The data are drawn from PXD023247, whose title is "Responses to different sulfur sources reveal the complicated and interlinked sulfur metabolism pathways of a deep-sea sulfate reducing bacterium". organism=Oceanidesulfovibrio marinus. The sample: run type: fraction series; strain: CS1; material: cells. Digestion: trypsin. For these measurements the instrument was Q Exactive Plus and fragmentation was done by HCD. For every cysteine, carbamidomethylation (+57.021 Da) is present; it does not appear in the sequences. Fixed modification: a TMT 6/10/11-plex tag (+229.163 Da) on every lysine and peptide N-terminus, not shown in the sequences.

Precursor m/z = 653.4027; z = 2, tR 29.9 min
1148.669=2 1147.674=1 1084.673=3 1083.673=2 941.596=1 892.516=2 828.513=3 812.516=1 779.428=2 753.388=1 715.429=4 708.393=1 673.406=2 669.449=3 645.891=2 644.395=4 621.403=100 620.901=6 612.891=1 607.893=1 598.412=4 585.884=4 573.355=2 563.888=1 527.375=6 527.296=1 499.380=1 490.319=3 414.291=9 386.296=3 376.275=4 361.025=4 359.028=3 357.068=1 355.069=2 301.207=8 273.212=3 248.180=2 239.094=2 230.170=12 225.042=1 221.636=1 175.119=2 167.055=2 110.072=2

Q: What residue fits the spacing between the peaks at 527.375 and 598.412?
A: The separation is 71.037, consistent with alanine (A) at residue mass 71.037.

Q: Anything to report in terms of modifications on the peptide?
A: Yes (oxidation on M6).

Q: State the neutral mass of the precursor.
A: 1304.791 Da [(m/z − 1.00728) × 2].

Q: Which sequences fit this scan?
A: AIIAAM[Oxidation]NK [very high]

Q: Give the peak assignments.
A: 230.170 (whole tag), 273.212 (a1), 301.207 (b1), 376.275 (y1), 386.296 (a2), 414.291 (b2), 490.319 (y2), 499.380 (a3), 527.375 (b3), 573.355 (y3-CH4SO), 598.412 (b4), 621.403 (precursor-CH4SO++), 644.395 (precursor-H2O++), 669.449 (b5), 708.393 (y4), 715.429 (y5-CH4SO), 779.428 (y5), 828.513 (y6-CH4SO), 892.516 (y6), 941.596 (y7-CH4SO)

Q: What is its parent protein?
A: Protease (DQK91_14170, A0A6P1ZHW7), residues 167 to 174.